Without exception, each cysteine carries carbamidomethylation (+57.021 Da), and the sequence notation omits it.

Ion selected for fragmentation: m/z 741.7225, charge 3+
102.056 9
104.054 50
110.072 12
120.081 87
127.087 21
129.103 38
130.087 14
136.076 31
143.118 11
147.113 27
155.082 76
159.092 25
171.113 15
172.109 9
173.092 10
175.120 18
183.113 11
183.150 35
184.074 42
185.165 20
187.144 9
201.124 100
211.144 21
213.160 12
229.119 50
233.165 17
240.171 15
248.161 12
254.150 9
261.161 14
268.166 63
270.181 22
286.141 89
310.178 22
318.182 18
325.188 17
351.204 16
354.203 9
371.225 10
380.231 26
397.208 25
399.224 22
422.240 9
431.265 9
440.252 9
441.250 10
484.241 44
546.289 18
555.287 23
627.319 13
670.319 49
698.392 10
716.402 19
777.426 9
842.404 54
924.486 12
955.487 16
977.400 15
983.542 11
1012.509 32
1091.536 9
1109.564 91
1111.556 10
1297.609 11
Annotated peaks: a2 = 201.124; y10 = 1109.564; b3 = 286.141; imm. F = 120.081; int. GP = 155.082; int. LGP = 268.166; y7 = 842.404; b2 = 229.119; imm. M = 104.054; y5 = 670.319; y4 = 484.241; y1-18 = 129.103; int. PL-28 = 183.150; y9 = 1012.509; imm. Y = 136.076; y1 = 147.113; imm. W = 159.092; y3 = 397.208; y10(2+) = 555.287; y2 = 310.178; b4 = 399.224; int. PL = 211.144; int. GP-28 = 127.087; b7 = 716.402; b5 = 546.289; int. GLF = 318.182; int. GPLG = 325.188; int. LF-28 = 233.165; y8 = 955.487; int. LG = 171.113; y1-17 = 130.087; int. LF = 261.161; int. LG-28 = 143.118; y12 = 1297.609; int. TA = 173.092; b7-18 = 698.392; int. PGLTA = 440.252; int. LGLF = 431.265
Peptide candidates:
* DLGLFLGPLGMPGLTAWSSYK	0.99
Modifications: none | Elemental formula: C105H159N23O28S | Calculated mass: 2222.1446 Da | Explained intensity: 78% | Backbone bonds with an ion: 15 of 20 | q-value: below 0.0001 | Source protein: Dehydrogenase FUB6 (mig-4, Q7S2T5) | Organism: Neurospora crassa | Order not fixed by the main ion series: D1-L2, L6-G7, P8-L9, G10-M11, T15-A16

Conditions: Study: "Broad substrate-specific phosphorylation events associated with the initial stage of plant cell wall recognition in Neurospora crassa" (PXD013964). Sample organism: Neurospora crassa. Sample conditions: strain: FGSC 2489; genotype: wild type; medium: Vogel's salts, pre-grown on 2% sucrose; treatment: D-galacturonic acid + L-rhamnose; dose: 1 mM each; time: 2 minute. Proteins were cut into peptides with trypsin. Acquired on Q Exactive.